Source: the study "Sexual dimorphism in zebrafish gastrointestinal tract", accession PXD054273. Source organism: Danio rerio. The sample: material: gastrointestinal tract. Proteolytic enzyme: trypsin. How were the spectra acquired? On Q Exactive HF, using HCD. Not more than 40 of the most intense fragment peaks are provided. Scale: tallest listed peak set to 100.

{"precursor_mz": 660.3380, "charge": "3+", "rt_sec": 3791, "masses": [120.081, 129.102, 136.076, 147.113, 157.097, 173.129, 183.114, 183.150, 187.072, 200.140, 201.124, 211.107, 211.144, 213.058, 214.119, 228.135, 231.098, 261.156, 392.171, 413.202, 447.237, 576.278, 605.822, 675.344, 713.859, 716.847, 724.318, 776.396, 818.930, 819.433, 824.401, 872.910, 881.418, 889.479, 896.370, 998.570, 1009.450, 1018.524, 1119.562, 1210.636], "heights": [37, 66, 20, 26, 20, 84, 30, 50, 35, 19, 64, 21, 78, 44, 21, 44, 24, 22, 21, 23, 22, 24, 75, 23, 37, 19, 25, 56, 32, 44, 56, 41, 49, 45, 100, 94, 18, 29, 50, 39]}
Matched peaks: 1210.636 [y11] | 605.822 [y11^2+] | 713.859 [y13^2+] | 818.930 [y15^2+] | 157.097 [b2] | 214.119 [b3] | 129.102 [a2] | 120.081 [immonium F] | 819.433 [y15^2+ isotope]
Plausible peptides:
1) GVGEPLSEPGEFAH[+57.0215]GLVAR: outside chance, 25%
2) GVGEPLSEPGE[+57.0215]FAHGLVAR: outside chance, 10%
3) something else: favoured, 65%
Same sequence; the site is what is uncertain.
Precursor neutral mass: 1977.992 Da